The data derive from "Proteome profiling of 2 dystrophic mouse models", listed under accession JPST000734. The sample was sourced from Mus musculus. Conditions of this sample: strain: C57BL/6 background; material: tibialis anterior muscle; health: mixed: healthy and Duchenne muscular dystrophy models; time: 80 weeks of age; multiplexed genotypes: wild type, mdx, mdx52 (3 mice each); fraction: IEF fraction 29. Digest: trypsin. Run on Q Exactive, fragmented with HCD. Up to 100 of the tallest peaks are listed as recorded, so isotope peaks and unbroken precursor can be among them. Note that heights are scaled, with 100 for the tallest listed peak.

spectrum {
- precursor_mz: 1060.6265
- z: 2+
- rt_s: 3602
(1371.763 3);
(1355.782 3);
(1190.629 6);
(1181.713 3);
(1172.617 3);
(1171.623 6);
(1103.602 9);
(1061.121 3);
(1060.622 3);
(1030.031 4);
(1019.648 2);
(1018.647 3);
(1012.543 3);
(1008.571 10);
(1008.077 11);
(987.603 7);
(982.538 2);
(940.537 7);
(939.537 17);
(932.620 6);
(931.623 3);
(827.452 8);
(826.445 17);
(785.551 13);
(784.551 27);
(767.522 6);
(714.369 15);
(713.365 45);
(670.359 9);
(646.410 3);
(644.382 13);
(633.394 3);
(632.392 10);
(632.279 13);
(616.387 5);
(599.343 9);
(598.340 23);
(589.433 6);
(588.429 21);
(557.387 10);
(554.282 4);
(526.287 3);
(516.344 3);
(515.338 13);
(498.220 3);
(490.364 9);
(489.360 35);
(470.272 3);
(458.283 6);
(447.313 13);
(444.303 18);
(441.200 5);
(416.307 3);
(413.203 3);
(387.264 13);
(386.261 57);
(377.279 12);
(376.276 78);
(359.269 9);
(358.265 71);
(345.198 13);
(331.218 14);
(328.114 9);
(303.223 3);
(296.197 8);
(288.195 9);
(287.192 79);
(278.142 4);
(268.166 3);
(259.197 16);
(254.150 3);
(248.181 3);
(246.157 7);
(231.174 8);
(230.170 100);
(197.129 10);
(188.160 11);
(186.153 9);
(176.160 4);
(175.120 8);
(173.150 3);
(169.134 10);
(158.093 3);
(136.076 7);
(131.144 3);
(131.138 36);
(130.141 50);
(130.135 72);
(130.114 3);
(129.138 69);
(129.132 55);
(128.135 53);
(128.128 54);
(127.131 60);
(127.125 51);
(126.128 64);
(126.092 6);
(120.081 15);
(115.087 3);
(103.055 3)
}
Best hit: [TMT6plex]-GVPDDLLYSFPVVIK[TMT6plex], 0.99
Calculated mass: 2119.2335 Da
Explained intensity: 82%
Taxon: Mus musculus
Precursor neutral mass: 2119.238 Da
Peptide ends: one end was not made by the enzyme
Labelled peaks: 120.081 [imm(F)], 126.128 [reporter ion], 127.125 [reporter ion], 127.131 [reporter ion], 128.128 [reporter ion], 128.135 [reporter ion], 129.132 [reporter ion], 129.138 [reporter ion], 130.135 [reporter ion], 130.141 [reporter ion], 131.138 [reporter ion], 131.144 [reporter ion], 136.076 [imm(Y)], 169.134 [int. VP-CO], 197.129 [int. VP], 230.170 [whole tag], 231.174 [whole tag isotope], 259.197 [a_1], 287.192 [b_1], 288.195 [b_1 isotope], 296.197 [int. PVV], 328.114 [int. PDD], 358.265 [a_2], 359.269 [a_2 isotope], 376.276 [y_1], 377.279 [y_1 isotope], 386.261 [b_2], 387.264 [b_2 isotope], 441.200 [int. PDDL], 489.360 [y_2], 490.364 [y_2 isotope], 554.282 [int. PDDLL], 588.429 [y_3], 589.433 [y_3 isotope], 598.340 [b_4], 599.343 [b_4 isotope], 713.365 [b_5], 714.369 [b_5 isotope], 767.522 [y_5-NH3], 784.551 [y_5], 785.551 [y_5 isotope], 826.445 [b_6], 827.452 [b_6 isotope], 931.623 [y_6], 939.537 [b_7], 940.537 [b_7 isotope], 1018.647 [y_7], 1019.648 [y_7 isotope], 1060.622 [precursor 2+], 1061.121 [precursor 2+ isotope], 1171.623 [b_9-H2O], 1172.617 [b_9-H2O isotope], 1181.713 [y_8]